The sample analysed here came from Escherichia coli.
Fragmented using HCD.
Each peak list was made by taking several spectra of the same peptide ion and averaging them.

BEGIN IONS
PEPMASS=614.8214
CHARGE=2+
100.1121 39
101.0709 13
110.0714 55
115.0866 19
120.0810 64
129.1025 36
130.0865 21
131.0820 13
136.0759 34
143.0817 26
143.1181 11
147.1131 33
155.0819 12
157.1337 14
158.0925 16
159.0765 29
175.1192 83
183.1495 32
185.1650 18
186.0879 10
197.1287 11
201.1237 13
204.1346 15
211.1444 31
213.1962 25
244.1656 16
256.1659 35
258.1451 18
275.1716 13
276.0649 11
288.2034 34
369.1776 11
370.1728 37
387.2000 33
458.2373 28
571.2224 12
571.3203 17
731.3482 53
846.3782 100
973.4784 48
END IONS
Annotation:
175.1192,y(1)
387.2000,y(3)
458.2373,y(4)
571.3203,y(5)
731.3482,y(6)
846.3782,y(7)
973.4784,y(8)
143.0817,b(2)
256.1659,b(3)
158.0925,y(1)-NH3
370.1728,y(3)-NH3
115.0866,a(2)
276.0649,DC(+57.02) internal
Putative peptide: AALI(+14.02)DC(+57.02)LAPDR
Confidence: 0.99
PTMs: methylation on I4 and carbamidomethylation on C6; Chemical formula: C52H89N15O17S; Share of listed intensity explained: 44%; Bond coverage: 8 of 10; Organism: Escherichia coli